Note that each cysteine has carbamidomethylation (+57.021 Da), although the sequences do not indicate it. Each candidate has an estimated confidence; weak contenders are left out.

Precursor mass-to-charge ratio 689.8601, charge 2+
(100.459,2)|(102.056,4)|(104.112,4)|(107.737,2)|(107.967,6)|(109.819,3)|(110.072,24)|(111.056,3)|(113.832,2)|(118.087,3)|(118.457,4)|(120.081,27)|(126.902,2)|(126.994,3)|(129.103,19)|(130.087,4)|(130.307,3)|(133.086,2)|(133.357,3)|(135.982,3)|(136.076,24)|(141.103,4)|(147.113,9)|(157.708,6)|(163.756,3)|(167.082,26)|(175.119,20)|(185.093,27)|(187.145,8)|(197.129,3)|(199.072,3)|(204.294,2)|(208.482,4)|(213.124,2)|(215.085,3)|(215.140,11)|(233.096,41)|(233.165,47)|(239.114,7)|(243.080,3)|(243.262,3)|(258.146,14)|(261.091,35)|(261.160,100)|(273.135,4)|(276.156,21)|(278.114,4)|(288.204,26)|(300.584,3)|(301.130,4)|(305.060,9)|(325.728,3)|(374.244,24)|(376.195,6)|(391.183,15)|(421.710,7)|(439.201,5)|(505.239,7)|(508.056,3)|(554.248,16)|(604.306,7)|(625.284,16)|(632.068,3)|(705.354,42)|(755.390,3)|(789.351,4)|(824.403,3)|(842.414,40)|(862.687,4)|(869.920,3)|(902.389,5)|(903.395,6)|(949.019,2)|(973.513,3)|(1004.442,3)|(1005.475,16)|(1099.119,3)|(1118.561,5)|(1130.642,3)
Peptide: LFLYHTVENSR [very high]
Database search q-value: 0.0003; From protein: Ribosomal oxygenase 1 (Riox1, Q9JJF3); Precursor neutral mass: 1377.706 Da
Peak assignments: imm. E (102.056), imm. H (110.072), imm. F (120.081), imm. Y (136.076), y1+ (175.119), a2+ (233.165), internal HT (239.114), b2+ (261.160), internal YH-CO (273.135), internal YH (301.130), b3+ (374.244), y3+ (376.195), y7++ (421.710), y4+ (505.239), y5+ (604.306), y6+ (705.354), y7-H2O+ (824.403), y7+ (842.414), y8+ (1005.475), y9+ (1118.561)

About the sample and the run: Organism: Mus musculus. The protease used was trypsin. Measurements were performed with Q Exactive HF as the instrument. The software merged each recognised isotope cluster into one peak at charge 1.